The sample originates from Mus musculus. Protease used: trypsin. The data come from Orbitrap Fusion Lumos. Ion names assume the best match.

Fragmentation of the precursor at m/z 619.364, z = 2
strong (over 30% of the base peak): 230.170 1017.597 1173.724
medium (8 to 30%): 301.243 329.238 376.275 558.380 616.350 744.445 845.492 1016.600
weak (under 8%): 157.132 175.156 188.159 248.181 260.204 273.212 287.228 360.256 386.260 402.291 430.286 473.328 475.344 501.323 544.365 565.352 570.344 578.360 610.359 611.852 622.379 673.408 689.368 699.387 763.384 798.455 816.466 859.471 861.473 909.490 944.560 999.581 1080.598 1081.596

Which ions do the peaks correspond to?
376.275 -> y1 +K[TMT6plex] | 475.344 -> y2 +V | 622.379 -> y3 +M[Oxidation] | 909.490 -> y6 +TAD | 329.238 -> b1 +[TMT6plex]-V | 430.286 -> b2 +T | 501.323 -> b3 +A | 616.350 -> b4 +D | 763.384 -> b5 +M[Oxidation] | 558.380 -> y3-CH4SO | 673.408 -> y4-CH4SO | 744.445 -> y5-CH4SO | 845.492 -> y6-CH4SO | 699.387 -> b5-CH4SO | 798.455 -> b6-CH4SO | 301.243 -> a1 | 402.291 -> a2 | 473.328 -> a3 | 610.359 -> p-H2O²⁺ | 230.170 -> cleaved tag

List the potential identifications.
[TMT6plex]-VTADM[Oxidation]VK[TMT6plex]
Probability: 99%

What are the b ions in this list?
b1, b2, b3, b4 and b5.

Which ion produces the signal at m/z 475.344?
You are looking at y2 at m/z 475.344, which corresponds to the last 2 residues (VK), charge 1+.

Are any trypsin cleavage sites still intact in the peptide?
The peptide contains none.

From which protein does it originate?
Laminin subunit beta-1 (Lamb1, P02469), residues 1590 to 1596.